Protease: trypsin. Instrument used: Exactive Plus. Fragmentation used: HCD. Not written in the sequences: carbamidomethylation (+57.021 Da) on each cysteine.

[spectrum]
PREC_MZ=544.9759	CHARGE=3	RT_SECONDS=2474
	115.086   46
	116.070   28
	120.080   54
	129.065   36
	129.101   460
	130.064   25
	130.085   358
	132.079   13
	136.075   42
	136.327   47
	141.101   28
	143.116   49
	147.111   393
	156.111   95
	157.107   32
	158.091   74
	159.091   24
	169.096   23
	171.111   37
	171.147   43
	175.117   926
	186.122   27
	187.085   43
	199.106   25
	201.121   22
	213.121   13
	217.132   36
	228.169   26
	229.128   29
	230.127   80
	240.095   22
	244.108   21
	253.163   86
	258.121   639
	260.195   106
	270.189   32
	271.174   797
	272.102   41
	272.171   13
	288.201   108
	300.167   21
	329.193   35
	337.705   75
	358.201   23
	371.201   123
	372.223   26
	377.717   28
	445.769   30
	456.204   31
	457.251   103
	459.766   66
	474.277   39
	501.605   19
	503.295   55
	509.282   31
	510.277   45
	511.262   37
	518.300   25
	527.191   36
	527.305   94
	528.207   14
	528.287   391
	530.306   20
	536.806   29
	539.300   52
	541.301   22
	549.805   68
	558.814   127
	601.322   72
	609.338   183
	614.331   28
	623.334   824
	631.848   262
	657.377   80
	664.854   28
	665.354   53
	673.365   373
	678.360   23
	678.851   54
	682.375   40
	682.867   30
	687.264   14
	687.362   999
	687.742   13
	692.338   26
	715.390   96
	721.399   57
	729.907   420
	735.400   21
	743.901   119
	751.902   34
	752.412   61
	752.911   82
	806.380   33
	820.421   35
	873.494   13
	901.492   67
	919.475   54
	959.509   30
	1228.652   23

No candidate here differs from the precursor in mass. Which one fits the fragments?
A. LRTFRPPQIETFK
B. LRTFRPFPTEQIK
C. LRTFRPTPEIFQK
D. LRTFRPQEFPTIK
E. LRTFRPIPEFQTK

It's B: LRTFRPFPTEQIK.

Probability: 0.90
Fragment assignments: 120.080 imm. F; 129.101 y1-H2O; 130.085 y1-NH3; 147.111 y1; 171.111 internal-PT-CO; 186.122 b3 2+; 199.106 internal-PT; 253.163 b2-NH3; 260.195 y2; 270.189 b2; 329.193 b5-NH3 2+; 337.705 b5 2+; 358.201 y6 2+; 377.717 b6-NH3 2+; 456.204 internal-PTEQ; 459.766 b7 2+; 518.300 b4; 539.300 precursor-NH3 3+; 549.805 b9-H2O 2+; 558.814 b9 2+; 614.331 b10-H2O 2+; 623.334 b10 2+; 631.848 y10 2+; 657.377 b5-NH3; 673.365 y11-H2O 2+; 678.360 b11-H2O 2+; 678.851 b11-NH3 2+; 687.362 b11 2+; 715.390 y6; 743.901 b12 2+; 751.902 y12-NH3 2+; 901.492 b7-NH3; 959.509 y8